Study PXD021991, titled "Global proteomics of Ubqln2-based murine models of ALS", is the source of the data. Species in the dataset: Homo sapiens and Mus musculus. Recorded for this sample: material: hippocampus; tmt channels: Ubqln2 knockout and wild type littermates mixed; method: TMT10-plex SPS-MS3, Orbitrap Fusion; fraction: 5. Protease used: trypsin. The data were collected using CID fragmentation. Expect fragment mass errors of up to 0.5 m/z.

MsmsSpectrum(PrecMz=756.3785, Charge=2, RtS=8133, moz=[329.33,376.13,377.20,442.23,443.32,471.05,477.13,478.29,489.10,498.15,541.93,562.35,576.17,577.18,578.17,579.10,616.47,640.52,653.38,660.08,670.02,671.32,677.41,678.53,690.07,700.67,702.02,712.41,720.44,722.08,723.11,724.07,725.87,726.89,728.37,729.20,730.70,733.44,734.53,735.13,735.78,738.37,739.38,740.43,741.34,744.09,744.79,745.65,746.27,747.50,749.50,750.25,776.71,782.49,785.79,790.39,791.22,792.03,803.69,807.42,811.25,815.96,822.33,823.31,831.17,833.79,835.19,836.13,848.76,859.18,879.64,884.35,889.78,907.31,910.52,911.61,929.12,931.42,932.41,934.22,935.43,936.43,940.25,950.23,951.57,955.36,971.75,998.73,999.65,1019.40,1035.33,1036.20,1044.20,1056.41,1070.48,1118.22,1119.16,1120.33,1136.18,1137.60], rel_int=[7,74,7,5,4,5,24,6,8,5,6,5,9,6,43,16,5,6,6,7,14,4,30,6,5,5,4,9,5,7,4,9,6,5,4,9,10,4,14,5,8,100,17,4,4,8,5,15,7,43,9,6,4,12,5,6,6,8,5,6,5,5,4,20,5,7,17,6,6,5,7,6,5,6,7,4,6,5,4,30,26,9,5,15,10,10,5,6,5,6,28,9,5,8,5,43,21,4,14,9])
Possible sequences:
* [Acetyl]-MDC[Carbamidomethyl]LC[Carbamidomethyl]IVTTK[TMT6plex] (98%)
Precursor mass error: +1.8 ppm
Bonds covered: 5 of 9
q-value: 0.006
Precursor neutral mass: 1510.742 Da
Order taken from the database: M1-C5
Fragment assignments:
| m/z | ion |
|---|---|
| 376.13 | y1 |
| 377.20 | y1 M+1 |
| 477.13 | y2 |
| 478.29 | y2 M+1 |
| 578.17 | y3 |
| 579.10 | y3 M+1 |
| 677.41 | y4 |
| 678.53 | y4 M+1 |
| 722.08 | b5 |
| 723.11 | b5 M+1 |
| 747.50 | precursor-H2O++ |
| 790.39 | y5 |
| 835.19 | b6 |
| 836.13 | b6 M+1 |
| 934.22 | b7 |
| 1035.33 | b8 |
| 1036.20 | b8 M+1 |